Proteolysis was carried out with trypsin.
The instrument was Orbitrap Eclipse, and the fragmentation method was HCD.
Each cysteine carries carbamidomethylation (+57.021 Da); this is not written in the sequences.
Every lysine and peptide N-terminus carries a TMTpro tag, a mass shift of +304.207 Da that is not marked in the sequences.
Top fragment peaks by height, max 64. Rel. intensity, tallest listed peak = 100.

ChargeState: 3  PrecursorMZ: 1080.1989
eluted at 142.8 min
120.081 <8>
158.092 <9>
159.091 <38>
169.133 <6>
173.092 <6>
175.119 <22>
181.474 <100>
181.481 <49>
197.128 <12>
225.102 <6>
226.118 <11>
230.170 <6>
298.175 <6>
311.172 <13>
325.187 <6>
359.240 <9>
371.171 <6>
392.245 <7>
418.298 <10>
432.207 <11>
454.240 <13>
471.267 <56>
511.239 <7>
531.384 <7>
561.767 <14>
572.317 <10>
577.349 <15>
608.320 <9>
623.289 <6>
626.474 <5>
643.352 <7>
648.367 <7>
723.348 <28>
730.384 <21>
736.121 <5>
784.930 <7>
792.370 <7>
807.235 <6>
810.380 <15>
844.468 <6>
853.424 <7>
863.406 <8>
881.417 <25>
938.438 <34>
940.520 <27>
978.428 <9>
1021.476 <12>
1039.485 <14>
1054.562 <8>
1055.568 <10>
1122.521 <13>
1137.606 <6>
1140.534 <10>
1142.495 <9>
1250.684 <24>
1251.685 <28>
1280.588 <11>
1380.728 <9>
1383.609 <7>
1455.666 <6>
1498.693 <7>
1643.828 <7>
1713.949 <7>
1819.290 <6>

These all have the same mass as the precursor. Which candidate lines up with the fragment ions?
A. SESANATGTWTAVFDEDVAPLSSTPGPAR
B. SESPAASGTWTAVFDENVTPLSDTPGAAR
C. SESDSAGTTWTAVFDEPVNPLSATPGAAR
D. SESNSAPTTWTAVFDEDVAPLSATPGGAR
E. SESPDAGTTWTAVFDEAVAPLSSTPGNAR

The answer is C.

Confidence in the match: 99%
Marked peaks: 120.081 is Imm-F | 158.092 is y1-17 | 159.091 is Imm-W | 169.133 is internal PV-28 | 173.092 is internal TA | 175.119 is y1 | 197.128 is internal PV | 226.118 is internal PGA | 298.175 is internal PLS | 311.172 is internal PVN | 325.187 is internal NPL | 392.245 is b1 | 454.240 is y5-17 | 471.267 is y5 | 572.317 is y6 | 608.320 is b3 | 643.352 is y7 | 723.348 is b4 | 730.384 is y8 | 792.370 is b5-18 | 810.380 is b5 | 853.424 is a6 | 863.406 is b6-18 | 881.417 is b6 | 938.438 is b7 | 940.520 is y10 | 1021.476 is b8-18 | 1039.485 is b8 | 1054.562 is y11 | 1055.568 is y11 M+1 | 1122.521 is b9-18 | 1140.534 is b9 | 1250.684 is y13 | 1251.685 is y13 M+1 | 1498.693 is b12